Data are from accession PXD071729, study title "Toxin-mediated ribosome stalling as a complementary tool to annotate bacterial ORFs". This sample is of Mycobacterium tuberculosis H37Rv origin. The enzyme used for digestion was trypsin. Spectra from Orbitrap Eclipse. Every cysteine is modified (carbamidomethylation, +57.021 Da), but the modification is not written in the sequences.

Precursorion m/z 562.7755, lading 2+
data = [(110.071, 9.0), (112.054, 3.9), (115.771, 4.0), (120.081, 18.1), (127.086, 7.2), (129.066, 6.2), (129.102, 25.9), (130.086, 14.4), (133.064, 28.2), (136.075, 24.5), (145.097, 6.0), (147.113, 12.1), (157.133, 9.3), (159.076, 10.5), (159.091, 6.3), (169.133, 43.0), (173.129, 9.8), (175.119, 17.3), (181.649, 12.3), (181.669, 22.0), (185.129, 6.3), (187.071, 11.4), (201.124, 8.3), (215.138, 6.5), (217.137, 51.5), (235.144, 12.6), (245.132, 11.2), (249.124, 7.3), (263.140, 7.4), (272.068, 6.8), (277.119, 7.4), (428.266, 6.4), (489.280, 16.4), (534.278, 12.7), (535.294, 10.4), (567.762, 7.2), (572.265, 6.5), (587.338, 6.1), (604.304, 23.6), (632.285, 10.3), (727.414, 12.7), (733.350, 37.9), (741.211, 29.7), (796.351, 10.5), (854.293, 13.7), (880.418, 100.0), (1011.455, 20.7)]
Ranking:
#1 IMFEDTVNR (0.99)
Modifications: none
Chemical formula: C48H77N13O16S
Calculated mass: 1123.5332 Da
Bonds covered: 6 of 8
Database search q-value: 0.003
From protein: Ribonucleoside-diphosphate reductase subunit alpha (nrdE, P9WH75)
Position in protein: 377-385
Specificity: one end was not made by the enzyme
Order not fixed by the main ion series: T6-N8
Peaks accounted for:
- imm(F), 120.081
- y1, 175.119
- a2, 217.137
- b2, 245.132
- y4, 489.280
- y5, 604.304
- y6, 733.350
- y7, 880.418
- y8, 1011.455